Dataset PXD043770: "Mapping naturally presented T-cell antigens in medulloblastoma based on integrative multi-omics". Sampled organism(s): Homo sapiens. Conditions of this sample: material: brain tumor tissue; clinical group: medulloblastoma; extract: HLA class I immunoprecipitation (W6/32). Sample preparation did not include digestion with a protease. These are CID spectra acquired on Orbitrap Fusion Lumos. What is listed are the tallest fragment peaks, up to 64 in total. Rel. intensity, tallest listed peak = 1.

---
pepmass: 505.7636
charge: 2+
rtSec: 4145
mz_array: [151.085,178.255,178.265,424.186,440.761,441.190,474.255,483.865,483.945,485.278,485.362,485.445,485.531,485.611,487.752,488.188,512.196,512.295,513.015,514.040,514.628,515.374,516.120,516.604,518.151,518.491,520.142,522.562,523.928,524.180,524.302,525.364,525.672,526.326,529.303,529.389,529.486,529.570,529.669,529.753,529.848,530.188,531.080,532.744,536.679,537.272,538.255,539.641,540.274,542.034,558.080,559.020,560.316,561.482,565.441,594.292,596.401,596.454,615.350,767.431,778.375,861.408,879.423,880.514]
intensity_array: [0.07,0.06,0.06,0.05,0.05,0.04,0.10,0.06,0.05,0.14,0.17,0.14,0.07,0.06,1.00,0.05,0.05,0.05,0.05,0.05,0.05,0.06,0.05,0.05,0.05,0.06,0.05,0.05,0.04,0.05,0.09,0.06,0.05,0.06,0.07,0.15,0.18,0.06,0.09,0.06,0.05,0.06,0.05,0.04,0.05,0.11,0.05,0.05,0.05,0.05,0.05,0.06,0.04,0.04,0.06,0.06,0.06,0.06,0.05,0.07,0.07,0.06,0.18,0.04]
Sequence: YPYLGPSTL
Probability correct: 90%
Mods: none; Formula: C49H71N9O14; Monoisotopic mass: 1009.5120 Da; Mass error: +0.6 ppm; Intensity explained: 12%; Bonds covered: 5 of 8; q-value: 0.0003; Protein: Vacuolar protein sorting-associated protein 45 (VPS45, Q9NRW7); Organism: Homo sapiens
What each peak is: 424.19 is b3, 474.26 is y5, 537.27 is b4, 594.29 is b5, 778.38 is b7, 861.41 is b8-18, 879.42 is b8